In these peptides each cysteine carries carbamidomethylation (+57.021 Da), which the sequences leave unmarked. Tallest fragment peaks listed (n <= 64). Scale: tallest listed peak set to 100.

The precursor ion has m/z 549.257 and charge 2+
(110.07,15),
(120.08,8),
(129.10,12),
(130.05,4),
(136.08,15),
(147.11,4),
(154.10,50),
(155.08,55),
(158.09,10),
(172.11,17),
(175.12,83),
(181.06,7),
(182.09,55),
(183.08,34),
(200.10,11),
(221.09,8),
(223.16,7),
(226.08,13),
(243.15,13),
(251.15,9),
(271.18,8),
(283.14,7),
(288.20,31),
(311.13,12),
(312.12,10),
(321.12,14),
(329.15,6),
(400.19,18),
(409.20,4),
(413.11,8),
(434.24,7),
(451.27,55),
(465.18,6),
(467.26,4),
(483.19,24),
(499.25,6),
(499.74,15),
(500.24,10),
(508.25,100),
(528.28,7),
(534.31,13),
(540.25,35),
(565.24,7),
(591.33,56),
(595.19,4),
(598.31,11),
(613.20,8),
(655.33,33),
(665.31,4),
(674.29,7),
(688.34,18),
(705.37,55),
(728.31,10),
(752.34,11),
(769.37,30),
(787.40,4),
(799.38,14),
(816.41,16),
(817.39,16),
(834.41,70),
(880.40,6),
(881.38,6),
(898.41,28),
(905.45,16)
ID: QAENGM(ox)YIR
Probability: 0.99
Runners-up: none in contention
Chemical formula: C45H72N14O16S
Intensity explained: 59%
Bond coverage: 7 of 8
From protein: Multifunctional protein CAD (CAD, P27708)
Stretches of unproven order: Q1-A2
Peak annotations: 175.12: y1; 288.20: y2; 451.27: y3; 598.31: y4; 655.33: y5; 769.37: y6; 898.41: y7; 200.10: b2; 329.15: b3; 158.09: y1-NH3; 271.18: y2-NH3; 434.24: y3-NH3; 534.31: y4-CH4SO; 591.33: y5-CH4SO; 705.37: y6-CH4SO; 752.34: y6-NH3; 834.41: y7-CH4SO; 880.40: y7-H2O; 881.38: y7-NH3; 905.45: y8-CH4SO; 182.09: b2-H2O; 183.08: b2-NH3; 311.13: b3-H2O; 312.12: b3-NH3; 483.19: b5-NH3; 172.11: a2; 540.25: parent-H2O^2; 136.08: imm. Y

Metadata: Organism: Homo sapiens. The protease used was trypsin. The fragments were produced by HCD.